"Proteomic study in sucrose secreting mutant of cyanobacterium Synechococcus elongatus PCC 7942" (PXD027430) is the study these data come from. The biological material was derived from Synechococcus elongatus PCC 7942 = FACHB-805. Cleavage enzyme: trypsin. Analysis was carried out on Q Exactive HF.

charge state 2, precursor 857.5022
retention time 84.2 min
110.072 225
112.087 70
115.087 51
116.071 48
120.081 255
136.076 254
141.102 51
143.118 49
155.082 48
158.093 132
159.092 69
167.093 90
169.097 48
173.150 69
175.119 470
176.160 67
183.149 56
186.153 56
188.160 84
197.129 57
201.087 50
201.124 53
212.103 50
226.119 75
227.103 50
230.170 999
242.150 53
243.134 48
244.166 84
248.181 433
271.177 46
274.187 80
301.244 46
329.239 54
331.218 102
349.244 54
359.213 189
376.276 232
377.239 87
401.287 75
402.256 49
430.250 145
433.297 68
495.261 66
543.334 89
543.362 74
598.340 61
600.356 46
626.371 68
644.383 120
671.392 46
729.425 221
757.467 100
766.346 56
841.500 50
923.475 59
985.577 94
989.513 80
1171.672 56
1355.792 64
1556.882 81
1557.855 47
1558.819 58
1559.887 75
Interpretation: [TMT6plex]-EALTLLDQAELLR, 99%
Mods: a TMT 6/10/11-plex tag on the N-terminus | Theoretical neutral mass: 1712.9875 Da | Mass error: +1.3 ppm | Share of listed intensity explained: 44% | Source protein: Uncharacterized protein (Synpcc7942_1951, Q54772) | Precursor neutral mass: 1712.990 Da | Residues whose order the peaks leave open: L6-D7, Q8-E10
Fragment assignments:
cleaved tag	230.17
y1	175.12
y6	729.43
b1	359.21
b2	430.25
y1-NH3	158.09
b4	644.38
a1	331.22
b5	757.47
b7	985.58
b3	543.33
y3	401.29
R-NH3 immonium	112.09
b4-H2O	626.37
y12	1355.79
y10	1171.67
a2	402.26
y2-NH3	271.18